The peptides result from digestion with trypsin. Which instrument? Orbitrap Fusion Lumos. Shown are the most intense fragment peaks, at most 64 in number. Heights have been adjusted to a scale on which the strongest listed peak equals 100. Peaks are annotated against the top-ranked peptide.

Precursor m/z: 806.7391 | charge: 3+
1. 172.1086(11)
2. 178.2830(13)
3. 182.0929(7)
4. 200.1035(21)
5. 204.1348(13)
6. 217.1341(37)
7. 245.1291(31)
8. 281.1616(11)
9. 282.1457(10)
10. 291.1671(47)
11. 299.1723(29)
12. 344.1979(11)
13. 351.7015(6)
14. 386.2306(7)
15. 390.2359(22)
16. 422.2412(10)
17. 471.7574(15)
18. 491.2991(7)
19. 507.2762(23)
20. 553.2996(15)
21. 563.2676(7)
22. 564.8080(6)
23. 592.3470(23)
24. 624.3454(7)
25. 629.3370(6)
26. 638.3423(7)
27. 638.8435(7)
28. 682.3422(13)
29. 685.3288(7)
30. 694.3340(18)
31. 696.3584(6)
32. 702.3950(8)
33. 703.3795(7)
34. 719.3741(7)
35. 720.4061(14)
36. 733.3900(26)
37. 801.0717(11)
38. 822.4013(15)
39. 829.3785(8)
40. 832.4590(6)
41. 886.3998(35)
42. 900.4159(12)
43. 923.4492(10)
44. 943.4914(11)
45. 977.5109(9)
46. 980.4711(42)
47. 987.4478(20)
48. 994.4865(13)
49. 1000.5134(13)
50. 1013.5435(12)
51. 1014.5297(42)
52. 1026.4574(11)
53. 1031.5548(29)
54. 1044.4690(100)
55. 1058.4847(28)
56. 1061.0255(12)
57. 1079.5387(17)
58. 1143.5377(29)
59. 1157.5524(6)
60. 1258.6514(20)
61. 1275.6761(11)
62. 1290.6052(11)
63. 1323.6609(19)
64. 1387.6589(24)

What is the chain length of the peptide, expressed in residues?
Length: 23 residues.

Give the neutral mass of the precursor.
Neutral mass: 2417.195 Da; formula: (m/z − 1.00728) × 3.

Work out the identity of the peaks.
204.13 -> y2 +GK, 291.17 -> y3 +S, 390.24 -> y4 +V, 553.30 -> y5 +Y, 682.34 -> y6 +E, 829.38 -> y7 +M(ox), 886.40 -> y8 +G, 987.45 -> y9 +T, 1044.47 -> y10 +G, 1143.54 -> y11 +V, 200.10 -> b2 +QA, 299.17 -> b3 +V, 1275.68 -> b12, 822.40 -> y8-CH4SO, 923.45 -> y9-CH4SO, 980.47 -> y10-CH4SO, 1026.46 -> y10-H2O, 1079.54 -> y11-CH4SO, 563.27 -> y11-H2O++, 182.09 -> b2-H2O, 281.16 -> b3-H2O, 282.15 -> b3-NH3, 491.30 -> b5-H2O, 1258.65 -> b12-NH3, 172.11 -> a2, 801.07 -> prec-NH3+++

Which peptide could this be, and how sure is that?
QAVPLMQPEAPIVGTGM(ox)EYVSGK (prob. 99%)

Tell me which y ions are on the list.
y2, y3, y4, y5, y6, y7, y8, y9, y10 and y11.

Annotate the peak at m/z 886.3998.
The signal at m/z 886.3998 is annotated y8: the last 8 residues (GMEYVSGK), charge 1+.